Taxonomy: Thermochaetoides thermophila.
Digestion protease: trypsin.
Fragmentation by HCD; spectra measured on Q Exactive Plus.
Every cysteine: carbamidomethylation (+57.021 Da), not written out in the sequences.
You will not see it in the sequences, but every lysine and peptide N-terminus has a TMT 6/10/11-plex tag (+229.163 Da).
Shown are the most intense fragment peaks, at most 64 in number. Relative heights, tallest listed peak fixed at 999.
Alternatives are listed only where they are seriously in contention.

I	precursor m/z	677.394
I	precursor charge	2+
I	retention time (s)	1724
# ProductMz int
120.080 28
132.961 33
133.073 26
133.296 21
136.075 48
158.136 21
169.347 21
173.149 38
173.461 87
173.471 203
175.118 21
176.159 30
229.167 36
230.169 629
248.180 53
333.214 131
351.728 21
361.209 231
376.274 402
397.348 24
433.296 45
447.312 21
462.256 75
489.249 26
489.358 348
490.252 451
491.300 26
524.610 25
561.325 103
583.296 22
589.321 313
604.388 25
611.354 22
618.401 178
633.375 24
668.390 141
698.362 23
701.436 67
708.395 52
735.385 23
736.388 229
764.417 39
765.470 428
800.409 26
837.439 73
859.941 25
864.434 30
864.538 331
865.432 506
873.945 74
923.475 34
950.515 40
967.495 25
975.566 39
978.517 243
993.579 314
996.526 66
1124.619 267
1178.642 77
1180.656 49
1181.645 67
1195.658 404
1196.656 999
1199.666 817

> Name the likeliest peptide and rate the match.
MEVFELK
P(correct): 0.99

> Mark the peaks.
imm(F)	120.080
tag ion	230.169
a1	333.214
b1	361.209
y1	376.274
a2	462.256
y2	489.358
b2	490.252
a3	561.325
b3	589.321
y3	618.401
prec-H2O 2+	668.390
a4	708.395
b4	736.388
y4	765.470
a5	837.439
y5	864.538
b5	865.432
a6	950.515
y6-H2O	975.566
b6	978.517
y6	993.579

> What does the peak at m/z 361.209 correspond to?
m/z 361.209, ion b1, the first residue (M), charge 1+.

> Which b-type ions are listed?
b1, b2, b3, b4, b5 and b6.